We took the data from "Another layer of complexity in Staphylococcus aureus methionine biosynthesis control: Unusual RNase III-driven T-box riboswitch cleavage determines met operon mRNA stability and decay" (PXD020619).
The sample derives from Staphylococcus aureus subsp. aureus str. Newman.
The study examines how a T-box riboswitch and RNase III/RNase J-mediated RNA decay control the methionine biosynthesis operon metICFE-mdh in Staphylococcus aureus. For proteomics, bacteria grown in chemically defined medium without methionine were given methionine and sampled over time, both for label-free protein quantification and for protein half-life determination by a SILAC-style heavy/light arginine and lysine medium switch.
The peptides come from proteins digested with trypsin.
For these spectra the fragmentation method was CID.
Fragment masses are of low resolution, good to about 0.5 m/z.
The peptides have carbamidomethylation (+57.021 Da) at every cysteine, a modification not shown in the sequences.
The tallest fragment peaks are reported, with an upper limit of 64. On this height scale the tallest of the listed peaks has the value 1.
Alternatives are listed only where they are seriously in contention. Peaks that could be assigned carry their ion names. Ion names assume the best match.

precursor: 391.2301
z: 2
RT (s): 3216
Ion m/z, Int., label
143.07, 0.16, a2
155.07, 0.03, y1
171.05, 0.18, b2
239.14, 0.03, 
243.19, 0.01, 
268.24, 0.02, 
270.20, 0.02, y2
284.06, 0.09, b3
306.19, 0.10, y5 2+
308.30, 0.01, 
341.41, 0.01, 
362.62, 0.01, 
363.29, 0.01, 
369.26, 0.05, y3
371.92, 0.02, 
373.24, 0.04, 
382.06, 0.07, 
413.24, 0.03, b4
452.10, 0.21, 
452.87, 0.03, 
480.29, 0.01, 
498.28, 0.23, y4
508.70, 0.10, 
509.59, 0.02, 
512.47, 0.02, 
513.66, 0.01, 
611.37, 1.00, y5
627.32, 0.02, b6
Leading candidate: GLLEVDK[+8.0142], high, 99%
Modified residues: a heavy SILAC label on K7; Precursor error: -2.1 ppm; Matched intensity: 75%; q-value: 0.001; Order not fixed by the main ion series: G1-L2